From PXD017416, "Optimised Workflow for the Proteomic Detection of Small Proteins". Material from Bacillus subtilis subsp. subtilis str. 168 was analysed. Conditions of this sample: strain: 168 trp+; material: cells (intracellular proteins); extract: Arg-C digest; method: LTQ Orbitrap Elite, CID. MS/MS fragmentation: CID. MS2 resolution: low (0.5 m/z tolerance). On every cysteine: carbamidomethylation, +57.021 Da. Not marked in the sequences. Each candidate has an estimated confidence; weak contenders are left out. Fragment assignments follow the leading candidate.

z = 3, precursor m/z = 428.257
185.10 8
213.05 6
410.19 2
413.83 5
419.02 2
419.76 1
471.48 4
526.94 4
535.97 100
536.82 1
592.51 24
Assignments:
ion	m/z
y7^2+	413.83
y8^2+	471.48
y9^2+	535.97
y10^2+	592.51
b2	213.05
y9-H2O^2+	526.94
a2	185.10
Best hit: VLEDLSLKIPR, 85%
Molecular formula: C58H103N15O17; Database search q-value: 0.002; Protein: Polyketide biosynthesis acyl-carrier-protein AcpK (acpK, Q7PC63); Location: 49-59; Taxon: Bacillus subtilis; Specificity: one end was not made by the enzyme; Stretches of unproven order: L5-R11